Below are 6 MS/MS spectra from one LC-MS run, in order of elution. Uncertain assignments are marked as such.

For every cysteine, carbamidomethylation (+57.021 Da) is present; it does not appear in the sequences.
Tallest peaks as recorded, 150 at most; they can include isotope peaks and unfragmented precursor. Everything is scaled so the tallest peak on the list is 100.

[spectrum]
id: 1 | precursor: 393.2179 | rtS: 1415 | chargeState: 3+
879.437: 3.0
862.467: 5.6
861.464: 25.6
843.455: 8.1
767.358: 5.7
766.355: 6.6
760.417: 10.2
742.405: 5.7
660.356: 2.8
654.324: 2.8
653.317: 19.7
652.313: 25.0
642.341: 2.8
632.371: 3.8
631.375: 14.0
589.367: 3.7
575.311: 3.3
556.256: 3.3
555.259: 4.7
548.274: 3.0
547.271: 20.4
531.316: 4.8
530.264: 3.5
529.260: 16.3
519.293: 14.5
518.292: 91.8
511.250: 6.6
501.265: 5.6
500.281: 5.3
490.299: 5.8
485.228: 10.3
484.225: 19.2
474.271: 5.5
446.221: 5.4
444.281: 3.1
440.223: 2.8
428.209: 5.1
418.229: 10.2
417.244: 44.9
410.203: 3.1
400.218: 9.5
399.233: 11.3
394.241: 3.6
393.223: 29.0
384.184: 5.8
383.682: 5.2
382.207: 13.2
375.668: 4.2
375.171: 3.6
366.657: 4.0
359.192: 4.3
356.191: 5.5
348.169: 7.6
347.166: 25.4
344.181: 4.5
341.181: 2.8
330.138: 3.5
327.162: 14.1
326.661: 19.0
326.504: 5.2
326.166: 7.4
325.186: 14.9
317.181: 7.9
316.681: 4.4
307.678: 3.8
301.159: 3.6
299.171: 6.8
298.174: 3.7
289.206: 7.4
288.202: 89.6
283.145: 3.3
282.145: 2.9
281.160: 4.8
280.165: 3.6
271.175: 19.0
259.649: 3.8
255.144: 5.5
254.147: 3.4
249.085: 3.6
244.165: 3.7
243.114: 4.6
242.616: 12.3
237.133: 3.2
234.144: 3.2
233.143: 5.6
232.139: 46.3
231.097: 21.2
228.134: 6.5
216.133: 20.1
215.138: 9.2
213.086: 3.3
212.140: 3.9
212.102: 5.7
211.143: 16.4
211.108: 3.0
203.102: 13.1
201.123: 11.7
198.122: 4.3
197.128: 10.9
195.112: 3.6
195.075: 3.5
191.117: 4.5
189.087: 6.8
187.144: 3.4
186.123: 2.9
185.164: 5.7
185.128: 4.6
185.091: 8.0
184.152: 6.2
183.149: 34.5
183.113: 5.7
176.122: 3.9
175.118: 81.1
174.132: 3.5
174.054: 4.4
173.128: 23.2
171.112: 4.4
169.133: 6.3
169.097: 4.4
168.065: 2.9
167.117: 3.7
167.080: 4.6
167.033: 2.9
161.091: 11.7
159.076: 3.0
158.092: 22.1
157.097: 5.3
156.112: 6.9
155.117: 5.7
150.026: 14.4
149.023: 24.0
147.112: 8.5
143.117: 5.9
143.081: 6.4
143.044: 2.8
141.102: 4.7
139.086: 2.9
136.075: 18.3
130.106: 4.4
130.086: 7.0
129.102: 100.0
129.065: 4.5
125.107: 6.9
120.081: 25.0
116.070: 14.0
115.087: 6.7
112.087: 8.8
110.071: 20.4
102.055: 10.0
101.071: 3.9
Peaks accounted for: [(175.118, "y1"), (288.202, "y2"), (417.244, "y3"), (518.292, "y4"), (259.649, "y4(2+)"), (631.375, "y5"), (760.417, "y6"), (861.464, "y7"), (189.087, "b2"), (317.181, "b3"), (418.229, "b4"), (547.271, "b5"), (660.356, "b6"), (158.092, "y1-17"), (271.175, "y2-17"), (399.233, "y3-18"), (500.281, "y4-18"), (501.265, "y4-17"), (307.678, "y5-17(2+)"), (742.405, "y6-18"), (843.455, "y7-18"), (299.171, "b3-18"), (400.218, "b4-18"), (529.260, "b5-18"), (642.341, "b6-18"), (161.091, "a2"), (341.181, "internal KTE-18"), (344.181, "internal TEI"), (359.192, "internal KTE"), (446.221, "internal SKTE"), (102.055, "Imm-E"), (112.087, "Imm-R-17"), (176.122, "y1 isotope"), (289.206, "y2 isotope"), (519.293, "y4 isotope"), (530.264, "b5-18 isotope"), (548.274, "b5 isotope"), (862.467, "y7 isotope")]
Call: TSKTEITELR (confidence 0.99)
Monoisotopic mass: 1176.6350 Da | Intensity explained: 38% | Stretches of unproven order: T1-S2

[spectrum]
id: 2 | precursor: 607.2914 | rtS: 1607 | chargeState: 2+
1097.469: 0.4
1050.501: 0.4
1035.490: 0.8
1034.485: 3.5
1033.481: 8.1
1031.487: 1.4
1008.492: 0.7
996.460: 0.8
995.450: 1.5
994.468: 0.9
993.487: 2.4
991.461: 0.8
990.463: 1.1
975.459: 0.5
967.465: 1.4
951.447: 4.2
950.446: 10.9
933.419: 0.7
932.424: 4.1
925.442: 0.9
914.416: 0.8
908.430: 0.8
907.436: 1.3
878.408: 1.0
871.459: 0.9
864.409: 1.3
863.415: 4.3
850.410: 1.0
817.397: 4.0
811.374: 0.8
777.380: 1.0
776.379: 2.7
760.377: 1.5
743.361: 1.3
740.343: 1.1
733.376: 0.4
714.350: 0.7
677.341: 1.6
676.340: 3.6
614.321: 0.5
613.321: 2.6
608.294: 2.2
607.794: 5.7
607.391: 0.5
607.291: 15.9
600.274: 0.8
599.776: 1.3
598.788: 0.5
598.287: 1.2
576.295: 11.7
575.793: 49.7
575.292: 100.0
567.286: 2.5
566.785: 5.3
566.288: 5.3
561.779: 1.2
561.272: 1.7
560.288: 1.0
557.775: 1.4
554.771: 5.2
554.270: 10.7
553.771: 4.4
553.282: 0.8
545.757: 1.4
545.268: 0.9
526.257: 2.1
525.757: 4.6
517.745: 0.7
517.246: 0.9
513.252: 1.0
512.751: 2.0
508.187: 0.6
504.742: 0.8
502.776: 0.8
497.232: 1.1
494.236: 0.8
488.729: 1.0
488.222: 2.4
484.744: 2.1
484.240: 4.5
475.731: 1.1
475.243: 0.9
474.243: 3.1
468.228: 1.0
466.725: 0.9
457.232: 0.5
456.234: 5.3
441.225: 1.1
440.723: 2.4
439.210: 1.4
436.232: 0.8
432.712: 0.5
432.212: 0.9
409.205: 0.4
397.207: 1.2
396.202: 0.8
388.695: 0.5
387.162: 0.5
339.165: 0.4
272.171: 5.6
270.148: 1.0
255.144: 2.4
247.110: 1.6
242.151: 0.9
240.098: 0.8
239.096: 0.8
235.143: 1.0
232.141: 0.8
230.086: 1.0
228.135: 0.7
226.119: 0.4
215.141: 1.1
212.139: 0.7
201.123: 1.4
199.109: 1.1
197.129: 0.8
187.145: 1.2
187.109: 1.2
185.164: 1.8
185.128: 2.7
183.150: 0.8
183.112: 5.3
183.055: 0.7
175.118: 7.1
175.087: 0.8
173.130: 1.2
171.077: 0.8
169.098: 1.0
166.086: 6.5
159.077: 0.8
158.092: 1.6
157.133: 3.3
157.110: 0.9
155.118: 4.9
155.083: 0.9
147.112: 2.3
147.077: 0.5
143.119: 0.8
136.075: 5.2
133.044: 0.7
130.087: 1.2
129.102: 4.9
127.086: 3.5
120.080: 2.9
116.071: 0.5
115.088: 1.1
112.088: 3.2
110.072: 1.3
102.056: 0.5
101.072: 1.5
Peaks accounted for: [(175.118, "y1"), (272.171, "y2"), (474.243, "y3"), (397.207, "y5(2+)"), (440.723, "y6(2+)"), (967.465, "y7"), (484.240, "y7(2+)"), (247.110, "b2"), (740.343, "b6"), (158.092, "y1-17"), (255.144, "y2-17"), (456.234, "y3-18"), (613.321, "y4-17"), (776.379, "y5-17"), (388.695, "y5-17(2+)"), (863.415, "y6-17"), (432.212, "y6-17(2+)"), (950.446, "y7-17"), (1050.501, "y8-64"), (1097.469, "y8-17"), (183.112, "b2-64"), (676.340, "b6-64"), (878.408, "b7-64"), (975.459, "b8-64"), (575.292, "prec-64(2+)"), (598.287, "prec-18(2+)"), (607.291, "prec(2+)"), (494.236, "internal SSYR"), (112.088, "Imm-R-17"), (136.075, "Imm-Y"), (432.712, "y6-17(2+) isotope"), (441.225, "y6(2+) isotope"), (475.243, "y3 isotope"), (484.744, "y7(2+) isotope"), (575.793, "prec-64(2+) isotope"), (576.295, "prec-64(2+) 2nd isotope"), (598.788, "prec-18(2+) isotope"), (607.794, "prec(2+) isotope"), (608.294, "prec(2+) 2nd isotope"), (614.321, "y4-17 isotope"), (677.341, "b6-64 isotope"), (777.380, "y5-17 isotope"), (951.447, "y7-17 isotope")]
Call: VM(ox)SSYRW(ox)PR (confidence 0.75)

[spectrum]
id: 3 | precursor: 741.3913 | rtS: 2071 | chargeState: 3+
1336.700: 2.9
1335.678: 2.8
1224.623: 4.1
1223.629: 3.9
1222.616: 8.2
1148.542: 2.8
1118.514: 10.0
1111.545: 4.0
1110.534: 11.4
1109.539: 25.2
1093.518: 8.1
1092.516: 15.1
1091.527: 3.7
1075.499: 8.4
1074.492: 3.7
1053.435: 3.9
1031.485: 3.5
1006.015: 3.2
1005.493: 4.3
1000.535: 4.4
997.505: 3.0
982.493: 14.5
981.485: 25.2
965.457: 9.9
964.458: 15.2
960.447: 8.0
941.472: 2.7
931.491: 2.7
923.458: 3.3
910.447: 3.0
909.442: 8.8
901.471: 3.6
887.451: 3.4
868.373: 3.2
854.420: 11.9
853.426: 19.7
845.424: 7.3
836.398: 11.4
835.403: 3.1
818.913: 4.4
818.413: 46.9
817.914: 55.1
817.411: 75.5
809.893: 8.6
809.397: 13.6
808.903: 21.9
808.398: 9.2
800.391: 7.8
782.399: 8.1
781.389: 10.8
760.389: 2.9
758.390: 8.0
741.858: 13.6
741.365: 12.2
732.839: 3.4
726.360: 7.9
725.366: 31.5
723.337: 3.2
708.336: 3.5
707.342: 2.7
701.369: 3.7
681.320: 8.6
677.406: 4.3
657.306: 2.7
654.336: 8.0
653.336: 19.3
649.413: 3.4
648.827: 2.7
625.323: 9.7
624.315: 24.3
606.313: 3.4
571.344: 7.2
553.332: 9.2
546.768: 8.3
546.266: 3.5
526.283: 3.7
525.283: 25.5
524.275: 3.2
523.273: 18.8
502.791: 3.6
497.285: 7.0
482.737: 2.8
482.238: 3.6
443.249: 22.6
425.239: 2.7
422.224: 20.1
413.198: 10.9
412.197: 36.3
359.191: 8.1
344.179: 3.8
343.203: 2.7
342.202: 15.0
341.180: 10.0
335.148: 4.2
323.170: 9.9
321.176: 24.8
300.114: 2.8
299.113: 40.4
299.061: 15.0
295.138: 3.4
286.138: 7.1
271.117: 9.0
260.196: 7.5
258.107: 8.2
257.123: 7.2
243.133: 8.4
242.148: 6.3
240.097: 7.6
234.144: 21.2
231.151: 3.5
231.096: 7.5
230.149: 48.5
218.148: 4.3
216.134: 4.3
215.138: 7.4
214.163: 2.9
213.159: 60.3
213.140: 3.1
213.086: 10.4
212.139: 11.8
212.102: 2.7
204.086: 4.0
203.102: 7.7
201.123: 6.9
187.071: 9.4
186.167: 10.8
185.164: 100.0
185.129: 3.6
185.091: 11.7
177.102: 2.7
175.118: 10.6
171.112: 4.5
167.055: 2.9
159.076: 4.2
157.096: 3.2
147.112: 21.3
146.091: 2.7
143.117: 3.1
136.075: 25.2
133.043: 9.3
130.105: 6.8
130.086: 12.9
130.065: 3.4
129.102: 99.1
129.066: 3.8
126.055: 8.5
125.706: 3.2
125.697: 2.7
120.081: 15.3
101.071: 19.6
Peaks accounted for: [(147.112, "y1"), (234.144, "y2"), (321.176, "y3"), (422.224, "y4"), (523.273, "y5"), (624.315, "y6"), (725.366, "y7"), (853.426, "y8"), (981.485, "y9"), (1109.539, "y10"), (1222.616, "y11"), (1005.493, "y17(2+)"), (213.159, "b2"), (342.202, "b3"), (443.249, "b4"), (571.344, "b5"), (887.451, "b7"), (1000.535, "b8"), (129.102, "y1-18"), (130.086, "y1-17"), (216.134, "y2-18"), (203.102, "y4-17(2+)"), (606.313, "y6-18"), (708.336, "y7-17"), (835.403, "y8-18"), (836.398, "y8-17"), (964.458, "y9-17"), (482.238, "y9-18(2+)"), (1091.527, "y10-18"), (1092.516, "y10-17"), (546.266, "y10-18(2+)"), (546.768, "y10-17(2+)"), (817.411, "y14-18(2+)"), (425.239, "b4-18"), (553.332, "b5-18"), (185.164, "a2"), (212.139, "internal TK-18"), (213.086, "internal ET-18"), (215.138, "internal LE-28"), (230.149, "internal TK"), (231.096, "internal ET"), (242.148, "internal LQ"), (243.133, "internal LE"), (257.123, "internal QQ"), (341.180, "internal ETK-18"), (344.179, "internal LET"), (359.191, "internal ETK"), (101.071, "Imm-Q"), (130.105, "y1-18 isotope"), (186.167, "a2 isotope"), (213.140, "internal TK-18 isotope"), (214.163, "b2 isotope"), (231.151, "internal TK isotope"), (343.203, "b3 isotope"), (482.737, "y9-18(2+) isotope"), (524.275, "y5 isotope"), (625.323, "y6 isotope"), (817.914, "y14-18(2+) isotope"), (818.413, "y14-18(2+) 2nd isotope"), (818.913, "y14-18(2+) 3rd isotope"), (965.457, "y9-17 isotope"), (982.493, "y9 isotope"), (1093.518, "y10-17 isotope"), (1110.534, "y10 isotope"), (1111.545, "y10 2nd isotope"), (1223.629, "y11 isotope"), (1224.623, "y11 2nd isotope")]
Call: VLETKW(ox)NLLQQQTTTTSSK (confidence 0.70)

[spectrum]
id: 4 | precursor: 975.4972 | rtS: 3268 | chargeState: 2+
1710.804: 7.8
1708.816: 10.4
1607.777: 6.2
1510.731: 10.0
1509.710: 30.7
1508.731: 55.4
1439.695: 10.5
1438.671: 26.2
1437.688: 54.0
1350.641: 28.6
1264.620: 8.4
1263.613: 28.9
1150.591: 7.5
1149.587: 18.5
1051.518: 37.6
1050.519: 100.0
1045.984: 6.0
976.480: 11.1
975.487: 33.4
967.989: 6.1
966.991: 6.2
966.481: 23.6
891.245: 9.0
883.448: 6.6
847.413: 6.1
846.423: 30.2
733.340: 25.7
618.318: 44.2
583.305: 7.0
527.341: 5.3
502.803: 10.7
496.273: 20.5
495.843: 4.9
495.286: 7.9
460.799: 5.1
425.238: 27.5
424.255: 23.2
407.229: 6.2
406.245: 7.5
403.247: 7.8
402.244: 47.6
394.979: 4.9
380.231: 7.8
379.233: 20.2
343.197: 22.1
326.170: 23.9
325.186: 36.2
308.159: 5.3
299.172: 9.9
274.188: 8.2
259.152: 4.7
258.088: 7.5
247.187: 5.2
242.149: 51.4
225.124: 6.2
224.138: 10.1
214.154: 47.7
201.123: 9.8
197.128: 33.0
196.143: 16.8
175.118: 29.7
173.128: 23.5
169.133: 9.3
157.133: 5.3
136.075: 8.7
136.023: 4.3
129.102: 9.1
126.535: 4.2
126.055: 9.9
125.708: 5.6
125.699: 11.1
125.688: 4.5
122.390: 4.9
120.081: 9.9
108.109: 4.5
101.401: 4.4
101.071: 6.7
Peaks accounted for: [(175.118, "y1"), (274.188, "y2"), (402.244, "y3"), (618.318, "y5"), (733.340, "y6"), (846.423, "y7"), (1050.519, "y9"), (1149.587, "y10"), (1263.613, "y11"), (1350.641, "y12"), (1437.688, "y13"), (1508.731, "y14"), (1607.777, "y15"), (242.149, "b2"), (343.197, "b3"), (224.138, "b2-18"), (225.124, "b2-17"), (325.186, "b3-18"), (326.170, "b3-17"), (424.255, "b4-18"), (425.238, "b4-17"), (495.286, "b5-18"), (496.273, "b5-17"), (583.305, "b6-17"), (883.448, "b9-17"), (101.071, "a1"), (214.154, "a2"), (966.481, "prec-18(2+)"), (173.128, "internal TV-28"), (201.123, "internal TV"), (120.081, "Imm-F"), (403.247, "y3 isotope"), (966.991, "prec-18(2+) isotope"), (1051.518, "y9 isotope"), (1150.591, "y10 isotope"), (1264.620, "y11 isotope")]
Call: QLTVASSNVGFIDTDQVR (confidence 0.99)
Monoisotopic mass: 1948.9854 Da | Intensity explained: 69% | Stretches of unproven order: Q1-L2, G10-F11, T14-D15

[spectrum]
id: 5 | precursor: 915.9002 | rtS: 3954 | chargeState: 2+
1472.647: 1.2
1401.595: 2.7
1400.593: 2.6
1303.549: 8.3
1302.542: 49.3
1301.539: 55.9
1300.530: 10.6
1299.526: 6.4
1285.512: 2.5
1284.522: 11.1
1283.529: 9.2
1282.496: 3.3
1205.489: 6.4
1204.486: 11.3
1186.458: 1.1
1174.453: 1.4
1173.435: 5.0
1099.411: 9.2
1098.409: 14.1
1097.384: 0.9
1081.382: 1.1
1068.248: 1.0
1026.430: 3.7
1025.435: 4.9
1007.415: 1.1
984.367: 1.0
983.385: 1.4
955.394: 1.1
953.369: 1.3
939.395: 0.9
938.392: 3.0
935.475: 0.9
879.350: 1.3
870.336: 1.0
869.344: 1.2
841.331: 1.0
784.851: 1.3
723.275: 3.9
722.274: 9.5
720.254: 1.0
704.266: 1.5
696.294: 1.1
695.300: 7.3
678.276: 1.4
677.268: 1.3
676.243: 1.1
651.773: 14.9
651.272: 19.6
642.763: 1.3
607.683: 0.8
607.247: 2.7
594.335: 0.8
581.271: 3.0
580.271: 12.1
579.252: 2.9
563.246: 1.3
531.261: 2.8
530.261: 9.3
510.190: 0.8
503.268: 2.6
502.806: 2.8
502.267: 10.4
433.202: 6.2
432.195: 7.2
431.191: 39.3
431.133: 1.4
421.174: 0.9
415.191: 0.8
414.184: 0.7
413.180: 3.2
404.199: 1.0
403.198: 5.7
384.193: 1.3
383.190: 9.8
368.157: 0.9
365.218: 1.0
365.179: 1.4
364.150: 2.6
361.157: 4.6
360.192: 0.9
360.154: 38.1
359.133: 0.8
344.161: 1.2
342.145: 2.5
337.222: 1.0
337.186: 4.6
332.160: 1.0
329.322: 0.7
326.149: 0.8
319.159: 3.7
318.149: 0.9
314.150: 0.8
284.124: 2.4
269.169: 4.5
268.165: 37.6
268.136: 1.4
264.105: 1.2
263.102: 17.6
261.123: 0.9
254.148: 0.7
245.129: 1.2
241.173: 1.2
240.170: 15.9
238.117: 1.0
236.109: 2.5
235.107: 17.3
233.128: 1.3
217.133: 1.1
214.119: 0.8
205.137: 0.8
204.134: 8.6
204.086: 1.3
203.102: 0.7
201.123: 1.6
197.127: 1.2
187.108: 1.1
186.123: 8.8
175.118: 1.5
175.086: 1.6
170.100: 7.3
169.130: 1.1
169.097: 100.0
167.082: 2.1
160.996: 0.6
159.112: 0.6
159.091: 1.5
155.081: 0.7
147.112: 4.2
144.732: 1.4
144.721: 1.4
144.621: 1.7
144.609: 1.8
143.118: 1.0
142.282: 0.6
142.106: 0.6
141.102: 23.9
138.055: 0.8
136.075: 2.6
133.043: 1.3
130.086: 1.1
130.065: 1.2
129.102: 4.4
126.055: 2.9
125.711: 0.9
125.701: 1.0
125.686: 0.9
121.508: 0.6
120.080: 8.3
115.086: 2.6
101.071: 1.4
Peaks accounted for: [(147.112, "y1"), (204.134, "y2"), (319.159, "y3"), (580.271, "y5"), (695.300, "y6"), (938.392, "y8"), (1025.435, "y9"), (1301.539, "y11"), (651.272, "y11(2+)"), (784.851, "y14(2+)"), (263.102, "b2"), (360.154, "b3"), (431.191, "b4"), (530.261, "b5"), (129.102, "y1-18"), (130.086, "y1-17"), (186.123, "y2-18"), (187.108, "y2-17"), (415.191, "y4-18"), (563.246, "y5-17"), (678.276, "y6-17"), (1007.415, "y9-18"), (1283.529, "y11-18"), (1284.522, "y11-17"), (642.763, "y11-17(2+)"), (342.145, "b3-18"), (413.180, "b4-18"), (235.107, "a2"), (332.160, "a3"), (403.198, "a4"), (502.267, "a5"), (141.102, "internal PA-28"), (169.097, "internal PA"), (217.133, "internal FP-28"), (245.129, "internal FP"), (268.165, "internal PAV"), (359.133, "internal GWD"), (364.150, "internal P(ox)YS"), (421.174, "internal P(ox)YSG"), (607.247, "internal P(ox)YSGW"), (722.274, "internal P(ox)YSGWD"), (120.080, "Imm-F"), (136.075, "Imm-Y"), (159.091, "Imm-W"), (142.106, "internal PA-28 isotope"), (170.100, "internal PA isotope"), (205.137, "y2 isotope"), (236.109, "a2 isotope"), (264.105, "b2 isotope"), (269.169, "internal PAV isotope"), (361.157, "b3 isotope"), (404.199, "a4 isotope"), (414.184, "b4-18 isotope"), (432.195, "b4 isotope"), (503.268, "a5 isotope"), (531.261, "b5 isotope"), (581.271, "y5 isotope"), (651.773, "y11(2+) isotope"), (723.275, "internal P(ox)YSGWD isotope"), (939.395, "y8 isotope"), (1026.430, "y9 isotope"), (1302.542, "y11 isotope"), (1303.549, "y11 2nd isotope")]
Call: DFPAVP(ox)YSGWDFNDGK (confidence 0.30); alternatively DFPAVPYSGW(ox)DFNDGK (confidence 0.05)

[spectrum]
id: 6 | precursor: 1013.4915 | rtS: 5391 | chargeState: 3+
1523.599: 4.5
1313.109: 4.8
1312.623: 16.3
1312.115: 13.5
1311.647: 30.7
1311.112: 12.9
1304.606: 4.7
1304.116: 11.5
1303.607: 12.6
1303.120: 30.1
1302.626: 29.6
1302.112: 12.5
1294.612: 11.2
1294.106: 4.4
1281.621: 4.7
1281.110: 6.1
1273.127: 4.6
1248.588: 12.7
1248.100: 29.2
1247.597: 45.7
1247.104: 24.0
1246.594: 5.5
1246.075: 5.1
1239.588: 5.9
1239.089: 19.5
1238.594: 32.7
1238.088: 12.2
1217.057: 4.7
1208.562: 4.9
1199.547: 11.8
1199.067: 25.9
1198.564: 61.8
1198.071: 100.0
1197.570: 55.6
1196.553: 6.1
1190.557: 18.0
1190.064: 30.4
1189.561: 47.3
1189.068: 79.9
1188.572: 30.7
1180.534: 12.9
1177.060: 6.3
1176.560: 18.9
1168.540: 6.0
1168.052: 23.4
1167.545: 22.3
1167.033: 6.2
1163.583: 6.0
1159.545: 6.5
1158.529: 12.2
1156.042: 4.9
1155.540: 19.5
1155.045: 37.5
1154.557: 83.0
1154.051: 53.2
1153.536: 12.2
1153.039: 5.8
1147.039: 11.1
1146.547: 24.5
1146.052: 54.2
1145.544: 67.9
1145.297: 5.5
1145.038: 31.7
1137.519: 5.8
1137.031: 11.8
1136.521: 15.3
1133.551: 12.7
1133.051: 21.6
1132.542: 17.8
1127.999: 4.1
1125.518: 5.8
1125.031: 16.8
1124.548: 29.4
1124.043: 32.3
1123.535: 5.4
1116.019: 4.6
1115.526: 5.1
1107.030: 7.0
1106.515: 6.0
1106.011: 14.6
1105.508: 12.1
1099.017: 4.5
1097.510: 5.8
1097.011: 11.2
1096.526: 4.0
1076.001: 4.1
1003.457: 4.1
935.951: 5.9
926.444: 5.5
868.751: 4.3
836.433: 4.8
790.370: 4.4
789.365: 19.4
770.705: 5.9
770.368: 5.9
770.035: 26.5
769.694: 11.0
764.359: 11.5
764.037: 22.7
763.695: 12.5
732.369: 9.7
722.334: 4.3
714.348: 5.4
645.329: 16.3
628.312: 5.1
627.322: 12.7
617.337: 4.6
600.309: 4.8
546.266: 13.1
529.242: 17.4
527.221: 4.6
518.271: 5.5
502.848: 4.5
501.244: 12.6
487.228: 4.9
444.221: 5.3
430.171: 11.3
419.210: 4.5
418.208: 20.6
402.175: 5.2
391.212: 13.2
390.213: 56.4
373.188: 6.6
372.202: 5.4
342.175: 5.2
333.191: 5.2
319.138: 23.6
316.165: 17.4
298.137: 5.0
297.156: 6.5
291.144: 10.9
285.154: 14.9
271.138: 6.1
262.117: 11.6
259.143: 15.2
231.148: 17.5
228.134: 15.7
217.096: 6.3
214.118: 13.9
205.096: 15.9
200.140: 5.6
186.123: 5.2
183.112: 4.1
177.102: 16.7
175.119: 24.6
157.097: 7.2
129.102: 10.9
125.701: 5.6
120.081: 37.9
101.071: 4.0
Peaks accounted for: [(175.119, "y1"), (1154.051, "y18(2+)"), (1197.570, "y19(2+)"), (1247.104, "y20(2+)"), (205.096, "b2"), (262.117, "b3"), (319.138, "b4"), (418.208, "b5"), (546.266, "b6"), (645.329, "b7"), (732.369, "b8"), (1096.526, "y17-18(2+)"), (1097.011, "y17-17(2+)"), (1145.038, "y18-18(2+)"), (1145.544, "y18-17(2+)"), (1188.572, "y19-18(2+)"), (1189.068, "y19-17(2+)"), (1238.088, "y20-18(2+)"), (1238.594, "y20-17(2+)"), (1302.112, "y21-18(2+)"), (1302.626, "y21-17(2+)"), (529.242, "b6-17"), (627.322, "b7-18"), (628.312, "b7-17"), (714.348, "b8-18"), (1125.031, "b21-17(2+)"), (177.102, "a2"), (291.144, "a4"), (390.213, "a5"), (518.271, "a6"), (617.337, "a7"), (129.102, "internal GV-28"), (157.097, "internal GV"), (186.123, "internal NV-28"), (200.140, "internal VQ-28"), (214.118, "internal NV"), (228.134, "internal VQ"), (285.154, "internal GVQ"), (342.175, "internal GGVQ"), (101.071, "Imm-Q"), (120.081, "Imm-F"), (419.210, "b5 isotope"), (1097.510, "y17-17(2+) isotope"), (1146.052, "y18-17(2+) isotope"), (1146.547, "y18-17(2+) 2nd isotope"), (1147.039, "y18-17(2+) 3rd isotope"), (1154.557, "y18(2+) isotope"), (1189.561, "y19-17(2+) isotope"), (1190.064, "y19-17(2+) 2nd isotope"), (1190.557, "y19-17(2+) 3rd isotope"), (1198.071, "y19(2+) isotope"), (1198.564, "y19(2+) 2nd isotope"), (1199.067, "y19(2+) 3rd isotope"), (1239.089, "y20-17(2+) isotope"), (1239.588, "y20-17(2+) 2nd isotope"), (1247.597, "y20(2+) isotope"), (1248.100, "y20(2+) 2nd isotope"), (1303.120, "y21-17(2+) isotope")]
Call: GFGGVQVSPPNENVAIYNPFRPWWER and a sodium ion in place of a proton (+21.982 Da), position not fixed by the fragments (confidence 0.40)

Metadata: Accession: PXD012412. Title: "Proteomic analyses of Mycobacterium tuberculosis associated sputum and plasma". The study's record names Mycobacterium tuberculosis and Homo sapiens. Proteomic survey of sputum and blood plasma from people with active tuberculosis, latent tuberculosis and healthy individuals, aiming to find biomarkers that distinguish infection outcomes. Conditions of this sample: extract: FASP tryptic digest. Proteolysis was carried out with trypsin. Setup: Q Exactive, HCD.